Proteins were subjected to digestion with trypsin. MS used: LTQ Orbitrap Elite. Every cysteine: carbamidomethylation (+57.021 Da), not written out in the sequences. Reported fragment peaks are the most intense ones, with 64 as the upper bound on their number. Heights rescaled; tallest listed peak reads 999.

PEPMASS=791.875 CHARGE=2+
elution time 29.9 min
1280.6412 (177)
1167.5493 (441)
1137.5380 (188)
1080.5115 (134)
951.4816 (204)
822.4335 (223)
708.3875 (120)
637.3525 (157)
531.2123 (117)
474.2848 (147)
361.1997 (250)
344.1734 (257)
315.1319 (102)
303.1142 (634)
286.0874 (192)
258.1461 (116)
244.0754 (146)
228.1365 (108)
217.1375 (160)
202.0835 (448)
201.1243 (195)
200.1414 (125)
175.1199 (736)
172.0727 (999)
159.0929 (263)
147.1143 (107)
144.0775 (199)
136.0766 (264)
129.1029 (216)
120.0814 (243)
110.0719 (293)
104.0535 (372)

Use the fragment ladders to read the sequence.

The 2+ precursor at m/z 791.875 corresponds to a neutral mass of 1581.735 Da.

Take water plus a proton (19.018) as the start and read the y series from the C-terminus:
y1 175.1199: +156.1021 = R
y2 361.1997: +186.0798 = W
y3 474.2848: +113.0851 = L/I
y4 637.3525: +163.0677 = Y
y5 708.3875: +71.0350 = A
y6 822.4335: +114.0460 = N
y7 951.4816: +129.0481 = E
y8 1080.5115: +129.0299 = E
y9 1167.5493: +87.0378 = S
y10 1280.6412: +113.0919 = L/I
Mass difference, last y ion to MH+: 302.10 = residues not identified by this step

Beginning at a proton (1.007), read the b ions from the N-terminus:
b2 172.0727: +171.0654 = possibly G + N (order not shown)
b3 303.1142: +131.0415 = M

Combined: <171.0654>MLSEENAYLWR. These steps give only the mass of each gap. Each L may be isoleucine.

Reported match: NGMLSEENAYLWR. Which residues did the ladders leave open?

The gap of 171.0654 is NG, calculated 171.064.
Whole peptide: calculated 1581.725 Da, measured 1581.735.

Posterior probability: 99%
Annotation: 172.0727 [b2], 175.1199 [y1], 303.1142 [b3], 1167.5493 [y9], 104.0535 [Imm-M], 136.0766 [Imm-Y], 159.0929 [Imm-W], 344.1734 [y2-17], 361.1997 [y2], 822.4335 [y6], 951.4816 [y7], 144.0775 [a2], 201.1243 [internal LS], 286.0874 [b3-17], 1280.6412 [y10], 637.3525 [y4], 474.2848 [y3], 1080.5115 [y8], 708.3875 [y5], 315.1319 [internal ENA]